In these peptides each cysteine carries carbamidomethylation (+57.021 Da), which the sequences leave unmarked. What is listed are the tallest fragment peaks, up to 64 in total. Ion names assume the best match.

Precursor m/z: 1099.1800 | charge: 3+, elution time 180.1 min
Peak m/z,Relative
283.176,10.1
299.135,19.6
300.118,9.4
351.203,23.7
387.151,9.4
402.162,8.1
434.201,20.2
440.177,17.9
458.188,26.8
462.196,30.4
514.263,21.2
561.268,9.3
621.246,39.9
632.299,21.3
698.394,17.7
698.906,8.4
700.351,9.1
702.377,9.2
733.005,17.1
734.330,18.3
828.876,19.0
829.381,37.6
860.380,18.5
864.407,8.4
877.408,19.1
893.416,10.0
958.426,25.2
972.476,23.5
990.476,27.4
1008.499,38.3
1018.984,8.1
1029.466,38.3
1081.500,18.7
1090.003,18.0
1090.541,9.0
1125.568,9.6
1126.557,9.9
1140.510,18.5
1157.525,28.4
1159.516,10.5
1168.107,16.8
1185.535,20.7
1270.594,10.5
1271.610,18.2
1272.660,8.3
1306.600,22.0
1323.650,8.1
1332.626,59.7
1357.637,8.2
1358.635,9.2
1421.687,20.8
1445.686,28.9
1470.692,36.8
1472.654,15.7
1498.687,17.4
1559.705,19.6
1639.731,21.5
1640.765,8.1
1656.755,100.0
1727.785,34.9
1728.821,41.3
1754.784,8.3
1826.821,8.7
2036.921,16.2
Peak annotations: 299.135: PSN internal; 300.118: PSD internal; 351.203: y3; 387.151: PSDS internal; 458.188: QAEE internal; 462.196: PSNY internal; 514.263: y4; 561.268: PSNYV internal; 632.299: PSNYVA internal; 700.351: y5; 828.876: y14^2; 829.381: y6; 864.407: y15^2; 877.408: b9-H2O; 958.426: y7; 990.476: b10-H2O; 1008.499: b10; 1029.466: y8; 1140.510: y9-NH3; 1157.525: y9; 1270.594: y10; 1357.637: y11; 1358.635: y11 M+1; 1445.686: y26-NH3^2; 1472.654: y12; 1559.705: y13; 1639.731: y14-NH3; 1656.755: y14; 1727.785: y15
Sequence: SLSTGQTGYIPSNYVAPSDSIQAEEWYFGK
Reliability: 90%
Modifications: none; Calculated monoisotopic mass: 3294.5357 Da; Intensity explained: 53%; Cleavages seen: 14 of 29; Protein match: Proto-oncogene tyrosine-protein kinase Src (SRC, P12931); Precursor neutral mass: 3294.518 Da

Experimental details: This sample is of Homo sapiens origin. Experimental condition: strain: OVISE; material: cultured cells; genotype: ARID1A mutant with tet-inducible wild-type ARID1A; treatment: doxycycline (ARID1A induction); dose: 1 µg/ml; time: 96 h; medium: RPMI 1640 with 10% fetal calf serum. The peptide ions were fragmented by HCD.